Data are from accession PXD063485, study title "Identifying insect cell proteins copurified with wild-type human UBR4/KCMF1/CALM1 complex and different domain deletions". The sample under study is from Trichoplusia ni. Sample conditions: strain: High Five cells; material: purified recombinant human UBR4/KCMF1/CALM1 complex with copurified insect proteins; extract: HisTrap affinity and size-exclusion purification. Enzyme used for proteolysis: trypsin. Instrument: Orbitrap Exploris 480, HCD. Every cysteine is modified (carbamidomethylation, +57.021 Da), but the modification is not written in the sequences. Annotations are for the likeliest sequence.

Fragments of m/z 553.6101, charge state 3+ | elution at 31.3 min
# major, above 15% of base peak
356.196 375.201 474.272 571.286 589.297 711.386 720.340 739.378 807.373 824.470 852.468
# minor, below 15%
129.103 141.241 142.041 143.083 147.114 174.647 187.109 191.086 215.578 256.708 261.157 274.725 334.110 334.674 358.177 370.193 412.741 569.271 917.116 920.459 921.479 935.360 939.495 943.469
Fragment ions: 147.114 -> y1 +K, 261.157 -> y3 +GG, 375.201 -> y4 +N, 474.272 -> y5 +V, 589.297 -> y6 +D, 720.340 -> y7 +M, 807.373 -> y8 +S, 920.459 -> y9 +I, 571.286 -> b5, 334.674 -> b6 2+ +P, 739.378 -> b7 +A, 370.193 -> b7 2+, 852.468 -> b8 +I, 939.495 -> b9 +S, 187.109 -> y2-NH3, 358.177 -> y4-NH3, 921.479 -> b9-H2O, 129.103 -> a2, 711.386 -> a7, 824.470 -> a8, 334.110 -> int(SMD)
Matches: {"VGREEPAISMDVNGGK": "very high"}
Modified residues: none
Calculated monoisotopic mass: 1657.8094 Da
Mass error: -0.5 ppm
Share of listed intensity explained: 82%
Bonds covered: 10 of 15
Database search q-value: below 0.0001
Source protein: Coatomer subunit beta' (LOC113504086, A0A7E5WNS7)
Species: Trichoplusia ni
Order not fixed by the main ion series: V1-E5